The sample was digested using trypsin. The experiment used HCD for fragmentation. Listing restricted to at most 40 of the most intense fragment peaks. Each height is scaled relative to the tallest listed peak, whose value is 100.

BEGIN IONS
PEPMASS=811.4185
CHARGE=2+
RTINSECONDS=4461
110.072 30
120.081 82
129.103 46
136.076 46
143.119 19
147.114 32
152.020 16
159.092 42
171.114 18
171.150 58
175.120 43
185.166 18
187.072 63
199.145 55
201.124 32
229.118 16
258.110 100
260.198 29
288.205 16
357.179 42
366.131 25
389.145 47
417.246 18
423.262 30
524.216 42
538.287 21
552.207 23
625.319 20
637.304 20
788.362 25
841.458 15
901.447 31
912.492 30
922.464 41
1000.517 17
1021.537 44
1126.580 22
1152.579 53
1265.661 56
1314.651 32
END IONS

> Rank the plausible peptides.
1. DAAVLMVNYIDEIR (99%)

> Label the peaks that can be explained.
{"imm. Y": 136.076, "y1": 175.120, "b2": 187.072, "b3": 258.110, "y2": 288.205, "b4": 357.179, "y3": 417.246, "y7": 922.464, "y8": 1021.537, "y9": 1152.579, "y10": 1265.661}

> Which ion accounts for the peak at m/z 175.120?
It is y1 at m/z 175.120: the last residue (R), charge 1+.